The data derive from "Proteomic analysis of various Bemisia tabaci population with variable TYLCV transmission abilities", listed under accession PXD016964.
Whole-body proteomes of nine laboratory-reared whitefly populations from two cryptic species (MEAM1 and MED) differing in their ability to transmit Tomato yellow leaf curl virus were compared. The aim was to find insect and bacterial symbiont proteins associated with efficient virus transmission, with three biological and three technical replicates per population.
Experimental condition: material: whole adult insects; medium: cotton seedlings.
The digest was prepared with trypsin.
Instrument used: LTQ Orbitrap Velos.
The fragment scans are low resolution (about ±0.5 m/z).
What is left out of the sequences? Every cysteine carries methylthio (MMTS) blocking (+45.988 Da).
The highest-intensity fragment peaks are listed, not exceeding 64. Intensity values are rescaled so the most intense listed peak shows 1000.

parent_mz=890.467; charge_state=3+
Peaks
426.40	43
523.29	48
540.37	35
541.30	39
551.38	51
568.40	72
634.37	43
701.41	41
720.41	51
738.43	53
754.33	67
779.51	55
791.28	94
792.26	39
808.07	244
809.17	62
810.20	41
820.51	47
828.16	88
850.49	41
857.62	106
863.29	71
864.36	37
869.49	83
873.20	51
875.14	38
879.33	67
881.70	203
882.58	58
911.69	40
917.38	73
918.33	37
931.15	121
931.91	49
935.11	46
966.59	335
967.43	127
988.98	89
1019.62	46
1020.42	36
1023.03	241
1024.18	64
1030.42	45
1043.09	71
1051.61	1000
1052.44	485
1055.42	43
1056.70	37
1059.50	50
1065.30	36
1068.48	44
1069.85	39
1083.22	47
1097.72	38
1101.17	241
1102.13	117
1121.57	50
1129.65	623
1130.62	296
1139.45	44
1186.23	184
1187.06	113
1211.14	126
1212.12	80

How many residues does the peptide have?
27 residues in total.

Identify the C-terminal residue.
R, arginine.

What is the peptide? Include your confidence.
IGQLGVGLAM[+15.9949]VGGVVNSALYNVDGGHR (confident)

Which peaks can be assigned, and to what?
| m/z | ion |
|---|---|
| 1051.61 | y21^2 |
| 1129.65 | y23^2 |
| 966.59 | y19^2 |
| 808.07 | y16^2 |
| 1101.17 | y22^2 |
| 1023.03 | y20^2 |
| 1186.23 | y24^2 |
| 931.15 | y18^2 |
| 857.62 | y17^2 |
| 791.28 | y24^3 or b9-18 |
| 917.38 | y8 |
| 568.40 | b6 |
| 754.33 | y7 |
| 779.51 | y15^2 |
| 738.43 | b8 |
| 720.41 | b8-18 |
| 523.29 | y5-18 |
| 1030.42 | y9 |
| 1055.42 | b11 |
| 541.30 | y5 |
| 918.33 | y8 M+1 |

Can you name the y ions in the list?
y5, y7, y8, y9, y15, y16, y17, y18, y19, y20, y21, y22, y23 and y24.